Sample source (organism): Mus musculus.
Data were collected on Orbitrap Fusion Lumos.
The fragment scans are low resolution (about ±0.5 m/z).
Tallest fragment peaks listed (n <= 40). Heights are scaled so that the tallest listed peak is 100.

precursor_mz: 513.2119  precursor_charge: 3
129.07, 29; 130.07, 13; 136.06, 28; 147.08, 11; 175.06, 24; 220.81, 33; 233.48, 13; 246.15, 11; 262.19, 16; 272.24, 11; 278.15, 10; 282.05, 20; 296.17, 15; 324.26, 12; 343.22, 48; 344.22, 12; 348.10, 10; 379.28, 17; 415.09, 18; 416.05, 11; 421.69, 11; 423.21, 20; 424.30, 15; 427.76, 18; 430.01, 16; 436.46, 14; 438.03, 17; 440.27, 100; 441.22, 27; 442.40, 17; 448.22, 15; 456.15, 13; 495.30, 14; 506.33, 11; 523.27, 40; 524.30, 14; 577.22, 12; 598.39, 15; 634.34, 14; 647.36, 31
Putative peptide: GASAHTS(ph)PQT(ph)PPAR [leaning, 80%]; GASAHT(ph)SPQT(ph)PPAR [doubtful, 10%]; GASAHT(ph)S(ph)PQTPPAR [doubtful, 5%]
Too few site-determining ions to place the modification firmly.
Species: Mus musculus | Neutral mass: 1536.614 Da
Fragment annotation (top candidate):
* 129.07 = b2
* 175.06 = y1
* 220.81 = y4++
* 246.15 = y2
* 343.22 = y3
* 423.21 = y4-NH3
* 440.27 = y4
* 441.22 = y4 M+1
* 523.27 = y5-H3PO4
* 524.30 = y5-H3PO4 M+1
* 577.22 = y10-H3PO4++
* 598.39 = b11++